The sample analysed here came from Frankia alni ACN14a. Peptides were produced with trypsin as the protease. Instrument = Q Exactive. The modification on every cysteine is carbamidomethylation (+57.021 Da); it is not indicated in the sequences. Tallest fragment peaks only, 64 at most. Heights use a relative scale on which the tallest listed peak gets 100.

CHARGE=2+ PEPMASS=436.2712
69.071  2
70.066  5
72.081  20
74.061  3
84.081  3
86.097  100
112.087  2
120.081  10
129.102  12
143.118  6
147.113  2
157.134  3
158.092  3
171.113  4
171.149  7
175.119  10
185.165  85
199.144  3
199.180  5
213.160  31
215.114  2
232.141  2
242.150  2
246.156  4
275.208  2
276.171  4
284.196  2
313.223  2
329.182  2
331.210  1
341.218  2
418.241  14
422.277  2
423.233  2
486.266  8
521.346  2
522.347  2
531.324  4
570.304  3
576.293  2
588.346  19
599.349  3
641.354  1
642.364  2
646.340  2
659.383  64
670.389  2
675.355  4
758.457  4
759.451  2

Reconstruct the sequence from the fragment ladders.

Precursor (2+) at m/z 436.2712: neutral mass 870.528 Da.

y series | from C-terminus | start H2O + H+ (19.018):
y1 175.119: +156.101 = R
y2 232.141: +57.022 = G
y3 331.210: +99.069 = V
y4 418.241: +87.031 = S
y5 531.324: +113.083 = L/I
y6 588.346: +57.022 = G
y7 659.383: +71.037 = A
y8 758.457: +99.074 = V
Going from the last y ion to the whole peptide (MH+): 113.08 = L/I

For the b series, read from the N-terminus and start from a proton (1.007):
b2 213.160: +212.153 = a gap consistent with L/I + V
b3 284.196: +71.036 = A
b4 341.218: +57.022 = G

The assignment is IVAGISVGR, and calculation gives its mass as 870.529 Da. The steps do not tell L from I, so the letters chosen there are not shown by the ladders.

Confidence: 99%
Explained peaks:
ion	m/z
imm V	72.08
imm L/I	86.10
imm R-NH3	112.09
int(VA-CO)	143.12
y(1)-NH3	158.09
int(VA)	171.11
y(1)	175.12
a(2)	185.17
b(2)	213.16
y(2)-NH3	215.11
y(2)	232.14
int(AGI)	242.15
b(3)	284.20
a(4)	313.22
int(AGIS)	329.18
y(3)	331.21
b(4)	341.22
y(4)	418.24
y(5)	531.32
y(6)	588.35
y(7)	659.38
y(8)	758.46
Apparently also in the isolation window: RVTEIAIVFKK (3+), giving y(1) 147.11, y(2) 275.21, y(3) 422.28, b(4) 486.27, y(4) 521.35, b(5) 599.35, b(6) 670.39